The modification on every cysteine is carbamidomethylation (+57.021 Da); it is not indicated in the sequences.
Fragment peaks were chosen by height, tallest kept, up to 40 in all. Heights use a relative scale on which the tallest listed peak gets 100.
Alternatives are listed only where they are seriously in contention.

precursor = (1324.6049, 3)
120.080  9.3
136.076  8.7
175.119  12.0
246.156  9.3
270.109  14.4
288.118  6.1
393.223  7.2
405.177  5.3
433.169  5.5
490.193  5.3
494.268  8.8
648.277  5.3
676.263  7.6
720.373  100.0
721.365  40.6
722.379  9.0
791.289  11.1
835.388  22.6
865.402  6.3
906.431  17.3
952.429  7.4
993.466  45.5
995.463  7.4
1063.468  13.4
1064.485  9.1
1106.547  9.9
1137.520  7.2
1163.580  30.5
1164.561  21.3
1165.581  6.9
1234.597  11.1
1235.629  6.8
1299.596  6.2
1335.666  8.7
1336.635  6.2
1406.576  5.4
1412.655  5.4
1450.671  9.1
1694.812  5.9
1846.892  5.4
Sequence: YLGPFSGE[Methyl]SPSYLTGEFPGDYGWDTAGLSADPETFAR (80%)
Measured neutral mass: 3970.793 Da
Explained peaks: 175.119 -> y1; 246.156 -> y2; 393.223 -> y3; 494.268 -> y4; 720.373 -> y6; 835.388 -> y7; 906.431 -> y8; 993.466 -> y9; 1106.547 -> y10; 1163.580 -> y11; 1234.597 -> y12; 1335.666 -> y13; 1450.671 -> y14; 1063.468 -> y20 2+; 865.402 -> b8; 952.429 -> b9; 1299.596 -> b12; 1412.655 -> b13; 270.109 -> int. PGD; 288.118 -> int. SGE[Methyl]; 433.169 -> int. PGDY; 490.193 -> int. PGDYG; 120.080 -> immonium F; 136.076 -> immonium Y

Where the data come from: Sample species: Arabidopsis thaliana. Experimental condition: strain: Col-0; material: seedling nuclei; time: 15-day-old seedlings; medium: MS medium with 1% sucrose; extract: nuclear protein extract. Protease: trypsin. Run on Q Exactive Plus.